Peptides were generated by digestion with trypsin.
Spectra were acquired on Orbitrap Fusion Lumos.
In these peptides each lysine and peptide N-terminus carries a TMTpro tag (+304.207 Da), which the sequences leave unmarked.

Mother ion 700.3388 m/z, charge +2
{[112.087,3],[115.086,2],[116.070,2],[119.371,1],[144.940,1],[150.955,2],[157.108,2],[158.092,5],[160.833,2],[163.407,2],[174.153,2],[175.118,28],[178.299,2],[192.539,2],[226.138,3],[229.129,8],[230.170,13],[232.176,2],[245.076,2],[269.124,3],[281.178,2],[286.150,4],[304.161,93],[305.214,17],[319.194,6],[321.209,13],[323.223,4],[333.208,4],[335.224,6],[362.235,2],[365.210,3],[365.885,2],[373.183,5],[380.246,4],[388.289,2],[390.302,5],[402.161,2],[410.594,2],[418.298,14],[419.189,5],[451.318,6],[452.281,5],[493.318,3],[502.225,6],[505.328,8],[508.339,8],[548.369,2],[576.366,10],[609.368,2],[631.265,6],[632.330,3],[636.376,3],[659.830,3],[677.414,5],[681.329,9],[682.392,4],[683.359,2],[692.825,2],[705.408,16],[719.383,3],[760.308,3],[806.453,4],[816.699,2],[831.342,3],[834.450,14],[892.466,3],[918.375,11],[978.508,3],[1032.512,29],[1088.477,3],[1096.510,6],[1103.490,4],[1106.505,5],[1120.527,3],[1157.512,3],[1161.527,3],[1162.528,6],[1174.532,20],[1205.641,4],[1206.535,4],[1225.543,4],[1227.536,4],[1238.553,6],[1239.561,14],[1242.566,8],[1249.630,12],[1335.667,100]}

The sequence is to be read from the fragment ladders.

For the precursor at m/z 700.3388 in charge state 2+, the neutral mass is 1398.663 Da.

Starting from water plus a proton (19.018), the y series reads from the C-terminus:
y1 175.118: +156.100 = R
y2 304.161: +129.043 = E
y3 419.189: +115.028 = D
From: last y ion; to: whole peptide (MH+); difference: 980.48 = residues not identified by this step

With a proton (1.007) as the starting point, the b ladder from the N-terminus reads:
b1 418.298: +417.291 = L/I with the terminal +304.21
b2 505.328: +87.030 = S
b3 576.366: +71.038 = A
b4 705.408: +129.042 = E
b5 834.450: +129.042 = E
b7 1096.510: +262.060 = a gap consistent with D + M(+15.99)
b8 1225.543: +129.033 = E
The gap from the last b ion to the whole peptide (MH+, less water) is 156.12, which corresponds to R

Across the two ladders, b 834.450 to the complement of y 419.189: 147.04 = M(+15.99)

Answer: the peptide is LSAEEM[Oxidation]DER, with calculated mass 1398.662 Da. The ladders do not distinguish L from I.

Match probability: 99%
Ion assignments: immonium R-NH3 at 112.087; y1-H2O at 157.108; y1-NH3 at 158.092; y1 at 175.118; y2-H2O at 286.150; y2 at 304.161; cleaved tag at 305.214; a1 at 390.302; y3-NH3 at 402.161; b1 at 418.298; y3 at 419.189; y4-CH4SO at 502.225; b2 at 505.328; a3 at 548.369; b3 at 576.366; y5-CH4SO at 631.265; a4 at 677.414; b4 at 705.408; y6-CH4SO at 760.308; a5 at 806.453; y7-CH4SO at 831.342; b5 at 834.450; y8-CH4SO at 918.375; b7-CH4SO at 1032.512; b7 at 1096.510; b8 at 1225.543